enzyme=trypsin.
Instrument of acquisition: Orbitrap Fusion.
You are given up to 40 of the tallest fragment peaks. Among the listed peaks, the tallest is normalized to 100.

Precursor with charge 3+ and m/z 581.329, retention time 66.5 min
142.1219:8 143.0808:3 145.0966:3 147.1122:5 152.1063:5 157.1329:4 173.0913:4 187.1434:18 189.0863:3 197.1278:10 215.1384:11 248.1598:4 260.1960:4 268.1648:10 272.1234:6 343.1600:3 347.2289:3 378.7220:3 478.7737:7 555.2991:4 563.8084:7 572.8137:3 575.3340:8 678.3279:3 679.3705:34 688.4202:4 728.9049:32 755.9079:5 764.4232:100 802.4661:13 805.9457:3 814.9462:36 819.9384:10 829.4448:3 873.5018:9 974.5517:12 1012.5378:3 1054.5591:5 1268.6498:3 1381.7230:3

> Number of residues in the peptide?
The peptide has 15 residues.

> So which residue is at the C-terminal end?
That is lysine (K).

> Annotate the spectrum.
147.11: y(1) +K, 260.20: y(2) +I, 829.44: y(7), 1054.56: y(9) +PQ, 679.37: y(11)++ +FR, 728.90: y(12)++ +V, 764.42: y(13)++ +A, 814.95: y(14)++ +T, 215.14: b(2) +LT, 688.42: b(6), 755.91: y(13)-NH3++, 805.95: y(14)-H2O++, 197.13: b(2)-H2O, 268.16: b(3)-H2O, 187.14: a(2), 145.10: int TA-CO, 173.09: int TA

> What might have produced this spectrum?
LTAVFRPQNAQQQIK
Posterior probability: 0.99
Not ruled out: none close

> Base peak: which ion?
mz=764.4232; ion=y(13)++; description=the last 13 residues (AVFRPQNAQQQIK), charge 2+

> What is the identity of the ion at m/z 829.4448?
At m/z 829.4448: y(7), corresponding to the last 7 residues (NAQQQIK), charge 1+.

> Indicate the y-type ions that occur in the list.
y1, y2, y7, y9, y11, y12, y13 and y14.

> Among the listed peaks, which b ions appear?
b2 and b6.